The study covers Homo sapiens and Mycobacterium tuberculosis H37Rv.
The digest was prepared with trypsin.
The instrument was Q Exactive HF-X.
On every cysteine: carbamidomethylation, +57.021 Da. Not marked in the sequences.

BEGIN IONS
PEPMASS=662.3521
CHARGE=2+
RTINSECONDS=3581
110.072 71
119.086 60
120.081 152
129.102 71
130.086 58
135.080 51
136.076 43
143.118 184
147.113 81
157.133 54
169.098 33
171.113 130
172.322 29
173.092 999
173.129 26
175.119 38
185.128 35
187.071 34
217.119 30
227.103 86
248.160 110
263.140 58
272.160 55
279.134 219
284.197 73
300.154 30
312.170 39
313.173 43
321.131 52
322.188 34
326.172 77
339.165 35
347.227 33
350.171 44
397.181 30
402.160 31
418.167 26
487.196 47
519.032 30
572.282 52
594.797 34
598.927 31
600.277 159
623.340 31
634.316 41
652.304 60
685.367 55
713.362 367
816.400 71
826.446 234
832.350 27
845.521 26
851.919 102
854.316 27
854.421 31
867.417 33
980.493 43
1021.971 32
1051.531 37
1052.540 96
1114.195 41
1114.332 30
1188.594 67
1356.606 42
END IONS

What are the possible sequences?
* YDAHLLIPEVPG [confident]

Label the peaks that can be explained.
imm H 110.072 | imm Y 136.076 | y2+ 173.092 | int DA 187.071 | int PE 227.103 | y3+ 272.160 | int AHL 322.188 | int PEV 326.172 | b4+ 487.196 | a5+ 572.282 | b5+ 600.277 | a6+ 685.367 | b6+ 713.362 | b7+ 826.446 | b9+ 1052.540
Further peaks fit a co-eluting peptide: GLLAGESGIHALEDEFVTK (3+, m/z 662.68): y1+ 147.113 | b2+ 171.113 | y2+ 248.160 | b3+ 284.197 | y3+ 347.227 | y5+ 623.340 | y8+ 980.493 | y9+ 1051.531 | y10+ 1188.594